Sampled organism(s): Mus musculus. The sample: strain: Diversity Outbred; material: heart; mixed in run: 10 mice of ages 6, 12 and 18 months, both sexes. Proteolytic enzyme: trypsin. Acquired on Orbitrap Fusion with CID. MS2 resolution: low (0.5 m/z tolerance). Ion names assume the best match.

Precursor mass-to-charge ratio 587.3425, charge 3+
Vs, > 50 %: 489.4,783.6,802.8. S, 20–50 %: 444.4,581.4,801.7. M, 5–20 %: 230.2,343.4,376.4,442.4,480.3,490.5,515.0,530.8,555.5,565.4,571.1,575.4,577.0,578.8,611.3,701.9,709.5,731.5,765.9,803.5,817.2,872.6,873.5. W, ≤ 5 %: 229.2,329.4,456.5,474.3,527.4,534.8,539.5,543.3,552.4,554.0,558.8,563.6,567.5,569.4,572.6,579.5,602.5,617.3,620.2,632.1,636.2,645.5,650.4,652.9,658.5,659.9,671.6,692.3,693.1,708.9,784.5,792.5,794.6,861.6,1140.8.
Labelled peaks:
- y1, 376.4
- y2, 539.5
- y4, 803.5
- y6++, 489.4
- y10++, 709.5
- b1, 343.4
- b2, 442.4
- b3, 555.5
- b5, 783.6
- b10++, 693.1
- precursor-H2O+++, 581.4
- b5 13C, 784.5
Interpretation: [TMT6plex]-IVLLDSSLEYK[TMT6plex] plus a sodium ion in place of a proton (+21.982 Da), site not determined
Probability: 65%
Not ruled out: something else, probability 35%